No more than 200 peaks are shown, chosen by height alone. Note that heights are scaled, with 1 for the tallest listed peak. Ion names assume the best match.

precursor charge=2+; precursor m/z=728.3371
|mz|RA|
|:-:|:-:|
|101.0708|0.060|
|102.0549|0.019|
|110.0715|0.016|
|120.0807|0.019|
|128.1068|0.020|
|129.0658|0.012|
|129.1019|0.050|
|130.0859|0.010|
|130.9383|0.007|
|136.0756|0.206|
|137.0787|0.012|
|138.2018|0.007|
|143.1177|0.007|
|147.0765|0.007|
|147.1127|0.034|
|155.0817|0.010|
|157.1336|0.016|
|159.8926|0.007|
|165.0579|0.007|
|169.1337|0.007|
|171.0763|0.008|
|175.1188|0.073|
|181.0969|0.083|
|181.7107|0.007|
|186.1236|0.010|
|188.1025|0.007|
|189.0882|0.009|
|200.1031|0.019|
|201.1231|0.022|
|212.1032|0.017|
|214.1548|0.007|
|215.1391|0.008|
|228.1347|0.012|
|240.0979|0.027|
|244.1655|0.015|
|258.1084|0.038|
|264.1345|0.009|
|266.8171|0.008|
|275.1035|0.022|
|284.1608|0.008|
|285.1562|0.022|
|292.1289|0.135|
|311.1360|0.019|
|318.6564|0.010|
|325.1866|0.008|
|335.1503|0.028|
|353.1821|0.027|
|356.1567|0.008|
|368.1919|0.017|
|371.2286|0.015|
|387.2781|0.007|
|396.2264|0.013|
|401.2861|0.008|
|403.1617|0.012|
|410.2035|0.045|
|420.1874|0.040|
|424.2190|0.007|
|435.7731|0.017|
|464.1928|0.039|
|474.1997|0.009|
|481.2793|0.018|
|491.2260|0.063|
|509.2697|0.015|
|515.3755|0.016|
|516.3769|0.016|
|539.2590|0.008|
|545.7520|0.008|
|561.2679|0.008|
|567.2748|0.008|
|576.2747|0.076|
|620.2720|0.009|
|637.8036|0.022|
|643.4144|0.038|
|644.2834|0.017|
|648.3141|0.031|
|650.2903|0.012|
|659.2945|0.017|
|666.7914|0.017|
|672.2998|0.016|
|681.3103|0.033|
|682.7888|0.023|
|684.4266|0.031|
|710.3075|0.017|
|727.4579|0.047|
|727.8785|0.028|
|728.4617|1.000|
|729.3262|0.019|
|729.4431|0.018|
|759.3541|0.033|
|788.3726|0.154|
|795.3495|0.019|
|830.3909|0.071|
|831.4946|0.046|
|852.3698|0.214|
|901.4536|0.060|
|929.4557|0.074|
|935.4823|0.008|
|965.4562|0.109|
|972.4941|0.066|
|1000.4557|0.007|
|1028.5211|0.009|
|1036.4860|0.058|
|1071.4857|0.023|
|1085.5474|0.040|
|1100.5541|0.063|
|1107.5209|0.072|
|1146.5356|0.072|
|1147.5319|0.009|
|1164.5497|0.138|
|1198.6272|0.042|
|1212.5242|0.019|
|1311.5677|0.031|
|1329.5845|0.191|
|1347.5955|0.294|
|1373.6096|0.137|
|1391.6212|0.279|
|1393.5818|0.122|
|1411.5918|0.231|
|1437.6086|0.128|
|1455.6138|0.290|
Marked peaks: 175.1188 = y(1) +R; 335.1503 = y(2) +C[Carbamidomethyl]; 464.1928 = y(3) +E; 648.3141 = y(5) +AI; 795.3495 = y(6) +M[Oxidation]; 852.3698 = y(7) +G; 965.4562 = y(8) +I; 1036.4860 = y(9) +A; 1164.5497 = y(10) +Q; 292.1289 = b(2) +YQ; 420.1874 = b(3) +Q; 491.2260 = b(4) +A; 788.3726 = y(7)-CH4SO; 901.4536 = y(8)-CH4SO; 972.4941 = y(9)-CH4SO; 1100.5541 = y(10)-CH4SO; 1146.5356 = y(10)-H2O; 637.8036 = y(11)-H2O²⁺; 275.1035 = b(2)-NH3; 403.1617 = b(3)-NH3; 474.1997 = b(4)-NH3; 264.1345 = a(2); 101.0708 = immonium Q; 102.0549 = immonium E; 136.0756 = immonium Y; 137.0787 = immonium Y+i; 1147.5319 = y(10)-H2O+i
Suggested sequence: YQQAIGM[Oxidation]AIEC[Carbamidomethyl]R (firm, 99%)
Formula: C60H98N18O20S2
Monoisotopic mass: 1454.6646 Da
Error: -3.4 ppm
Share of listed intensity explained: 28%
Backbone bonds with an ion: 9 of 11
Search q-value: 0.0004
Observed mass: 1454.660 Da

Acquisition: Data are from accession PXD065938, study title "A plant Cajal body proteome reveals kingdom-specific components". The material is from Nicotiana benthamiana. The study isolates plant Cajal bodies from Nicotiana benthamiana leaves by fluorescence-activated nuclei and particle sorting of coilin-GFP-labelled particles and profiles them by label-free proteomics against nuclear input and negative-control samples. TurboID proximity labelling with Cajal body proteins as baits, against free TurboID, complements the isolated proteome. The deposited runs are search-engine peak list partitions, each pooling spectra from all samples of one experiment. Sample details: material: leaf nuclear fractions and isolated Cajal bodies; extract: fluorescence-activated sorted nuclei and particles, crosslink reversed; method: label-free, Orbitrap Exploris 480, top20 HCD; pooled peak list. Protease used: trypsin. Charge deconvolution was applied to those fragments whose charge was readable.